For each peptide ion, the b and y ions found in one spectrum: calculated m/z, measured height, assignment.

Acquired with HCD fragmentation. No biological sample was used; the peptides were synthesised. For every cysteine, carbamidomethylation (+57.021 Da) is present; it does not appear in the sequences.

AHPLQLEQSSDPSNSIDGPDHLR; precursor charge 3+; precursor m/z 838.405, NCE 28
175.119 100 y1
209.103 999 b2
288.203 70 y2
306.156 30 b3
319.174 30 y5++
347.685 220 y6++
395.216 20 b7++
405.199 60 y7++
419.240 60 b4
425.262 230 y3
459.246 20 b8++
461.741 30 y8++
502.762 10 b9++
505.257 30 y9++
540.289 40 y4
547.299 120 b5
562.278 50 y10++
603.791 30 b11++
605.794 40 y11++
637.342 110 y5
654.321 430 y12++
660.383 120 b6
694.363 749 y6
711.834 30 y13++
789.425 120 b7
798.866 30 y15++
809.390 529 y7
862.895 10 y16++
917.484 100 b8
922.474 160 y8
927.417 40 y17++
983.959 50 y18++
1004.516 30 b9
1009.506 200 y9
1047.988 40 y19++
1091.548 10 b10
1104.530 30 y20++
1123.549 110 y10
1153.056 500 y21++
1206.575 340 b11
1210.581 80 y11
1307.634 380 y12
1422.661 30 y13
1509.693 40 y14
1596.725 40 y15
1724.783 20 y16

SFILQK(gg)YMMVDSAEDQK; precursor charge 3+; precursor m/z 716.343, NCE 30
147.113 80 y1
235.108 769 b2
275.171 270 y2
348.192 519 b3
390.198 180 y3
446.206 20 y8++
461.276 130 b4
497.771 20 b7++
511.727 20 y9++
519.241 160 y4
589.334 60 b5
590.278 150 y5
677.310 460 y6
779.847 130 y12++
792.337 999 y7
831.472 90 b6
843.877 70 y13++
891.405 569 y8
900.419 100 y14++
956.961 50 y15++
994.536 80 b7
1022.446 420 y9
1125.576 80 b8
1153.486 200 y10
1256.617 40 b9
1316.550 130 y11
1558.688 30 y12

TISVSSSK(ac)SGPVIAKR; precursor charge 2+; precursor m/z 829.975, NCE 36
175.119 270 y1
215.139 500 b2
302.171 320 b3
303.214 110 y2
374.251 240 y3
487.335 140 y4
499.311 40 y9++
629.859 130 y12++
679.394 50 y13++
683.456 140 y6
722.910 70 y14++
740.478 480 y7
827.510 849 y8
997.615 280 y9
1084.647 460 y10
1171.679 460 y11
1258.711 999 y12
1357.780 120 y13
1444.812 320 y14

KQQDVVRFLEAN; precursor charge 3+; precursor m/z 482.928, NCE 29
133.061 939 y1
204.098 170 y2
257.161 30 b2
333.140 10 y3
385.219 20 b3
427.746 80 b7++
500.246 110 b4
501.280 150 b8++
557.822 350 b9++
599.315 60 b5
622.343 999 b10++
657.862 649 b11++
698.383 20 b6
749.394 10 y6
848.462 10 y7

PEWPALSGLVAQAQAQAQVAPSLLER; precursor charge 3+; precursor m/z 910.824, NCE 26
175.119 67 y1
413.182 100 b3
417.246 67 y3
581.272 67 b5
694.356 300 b6
714.414 866 y6
781.388 100 b7
785.452 999 y7
884.520 400 y8
951.493 300 b9
1012.579 366 y9
1050.562 366 b10
1083.616 366 y10
1121.599 100 b11
1211.674 266 y11
1249.658 100 b12
1320.695 100 b13
1448.753 67 b14

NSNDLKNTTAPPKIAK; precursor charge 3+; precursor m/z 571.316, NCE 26
147.113 120 y1
202.082 220 b2
218.150 40 y2
327.221 340 y6++
362.739 70 y7++
444.215 40 b8++
463.787 40 y9++
494.738 40 b9++
520.809 110 y10++
556.382 130 y5
653.434 999 y6
672.331 60 b6
698.912 80 y13++
724.472 410 y7
755.933 440 y14++
783.418 80 b15++
799.449 300 y15++
825.519 190 y8
926.567 60 y9
988.469 50 b9
1040.610 60 y10
1059.506 40 b10

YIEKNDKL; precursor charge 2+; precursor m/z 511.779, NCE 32
132.102 90 y1
260.197 130 y2
277.155 350 b2
373.706 50 y6++
375.224 60 y3
406.197 50 b3
430.248 210 y7++
446.232 60 b7++
489.267 240 y4
534.292 20 b4
617.362 300 y5
648.335 40 b5
746.404 999 y6
763.362 120 b6
859.488 250 y7
891.457 40 b7

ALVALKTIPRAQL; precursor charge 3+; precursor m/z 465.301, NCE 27
132.102 60 y1
185.128 589 b2
284.197 140 b3
292.679 100 y5++
355.234 50 b4
463.793 160 y8++
468.318 30 b5
487.299 20 y4
520.335 110 y9++
555.853 320 y10++
584.352 649 y5
605.388 999 y11++
631.901 50 b12++
661.930 60 y12++
697.461 160 b7
798.483 220 y7
926.578 50 y8
1039.662 10 y9

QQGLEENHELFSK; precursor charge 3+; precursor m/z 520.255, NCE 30
147.113 261 y1
234.145 353 y2
257.124 46 b2
380.703 138 y6++
381.213 215 y3
437.725 184 y7++
494.297 138 y4
502.246 292 y8++
566.767 845 y9++
651.820 999 y11++
706.826 77 b12++
760.399 123 y6
874.442 92 y7
1003.484 77 y8
1132.527 61 y9

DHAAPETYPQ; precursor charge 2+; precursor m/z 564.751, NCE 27
147.076 50 y1
244.129 999 y2
253.093 20 b2
324.130 40 b3
395.167 130 b4
407.193 30 y3
621.263 20 b6
722.310 50 b7
885.374 280 b8

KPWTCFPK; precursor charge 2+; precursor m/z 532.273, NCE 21
147.113 20 y1
226.155 260 b2
244.166 210 y2
391.234 20 y3
412.234 30 b3
419.699 20 y6++
459.221 100 b7++
468.226 889 y7++
513.282 20 b4
551.265 20 y4
652.312 100 y5
673.313 20 b5
820.381 300 b6
838.392 360 y6
935.444 999 y7

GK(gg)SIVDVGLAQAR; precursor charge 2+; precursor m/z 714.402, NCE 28
175.119 50 y1
246.156 10 y2
300.167 130 b2
374.215 20 y3
387.199 70 b3
445.252 50 y4
500.283 60 b4
558.336 10 y5
599.351 70 b5
615.357 150 y6
685.891 50 y12++
714.378 999 b6
813.446 50 b7
829.453 220 y8
928.521 250 y9
983.552 10 b9
1041.605 110 y10
1128.637 310 y11

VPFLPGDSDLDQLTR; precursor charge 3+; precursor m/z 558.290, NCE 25
175.119 60 y1
197.128 90 b2
276.167 50 y2
316.672 80 y5++
344.197 130 b3
389.251 270 y3
457.281 350 b4
517.309 390 y4
608.794 120 y11++
632.336 769 y5
726.382 160 b7
745.420 140 y6
860.447 70 y7
928.441 999 b9
1041.525 140 b10

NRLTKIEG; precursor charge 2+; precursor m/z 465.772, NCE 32
271.151 230 b2
307.193 50 b5++
318.166 50 y3
384.235 140 b3
446.261 130 y4
485.283 609 b4
547.309 80 y5
613.378 999 b5
660.393 90 y6